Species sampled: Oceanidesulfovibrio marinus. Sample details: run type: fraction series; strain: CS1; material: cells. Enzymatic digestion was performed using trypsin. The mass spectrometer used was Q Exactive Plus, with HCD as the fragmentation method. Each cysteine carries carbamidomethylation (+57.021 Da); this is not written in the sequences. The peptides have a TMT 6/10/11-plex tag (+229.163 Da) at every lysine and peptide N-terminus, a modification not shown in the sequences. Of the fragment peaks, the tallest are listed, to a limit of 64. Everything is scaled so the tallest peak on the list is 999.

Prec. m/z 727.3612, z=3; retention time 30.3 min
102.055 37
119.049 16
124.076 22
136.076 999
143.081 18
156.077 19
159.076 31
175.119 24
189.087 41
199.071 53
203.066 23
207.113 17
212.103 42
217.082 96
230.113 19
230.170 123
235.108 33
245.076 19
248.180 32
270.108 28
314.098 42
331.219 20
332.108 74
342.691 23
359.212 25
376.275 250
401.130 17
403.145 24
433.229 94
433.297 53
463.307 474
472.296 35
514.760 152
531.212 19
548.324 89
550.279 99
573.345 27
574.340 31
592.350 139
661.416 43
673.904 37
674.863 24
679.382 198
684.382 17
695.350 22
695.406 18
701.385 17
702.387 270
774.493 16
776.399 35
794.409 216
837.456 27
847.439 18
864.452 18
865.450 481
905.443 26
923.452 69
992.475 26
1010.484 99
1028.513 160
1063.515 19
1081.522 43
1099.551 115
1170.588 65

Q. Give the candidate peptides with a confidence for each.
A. EITEYYAASEDSESK - almost certain

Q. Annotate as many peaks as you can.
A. 376.275 -> y1; 463.307 -> y2; 592.350 -> y3; 679.382 -> y4; 794.409 -> y5; 923.452 -> y6; 1010.484 -> y7; 1081.522 -> y8; 359.212 -> b1; 472.296 -> b2; 573.345 -> b3; 702.387 -> b4; 865.450 -> b5; 1028.513 -> b6; 1099.551 -> b7; 1170.588 -> b8; 574.340 -> y3-H2O; 776.399 -> y5-H2O; 905.443 -> y6-H2O; 992.475 -> y7-H2O; 1063.515 -> y8-H2O; 684.382 -> b4-H2O; 847.439 -> b5-H2O; 331.219 -> a1; 837.456 -> a5; 143.081 -> internal-AA; 159.076 -> internal-AS; 189.087 -> internal-SE-CO; 199.071 -> internal-SE-H2O; 203.066 -> internal-DS; 207.113 -> internal-YA-CO; 212.103 -> internal-AAS-H2O; 217.082 -> internal-SE; 230.113 -> internal-AAS; 235.108 -> internal-YA; 245.076 -> internal-ED; 314.098 -> internal-SED-H2O; 332.108 -> internal-SED; 403.145 -> internal-ASED; 102.055 -> imm(E); 136.076 -> imm(Y); 230.170 -> cleaved tag

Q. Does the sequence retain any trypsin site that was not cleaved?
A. Zero.

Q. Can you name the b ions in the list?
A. b1, b2, b3, b4, b5, b6, b7 and b8.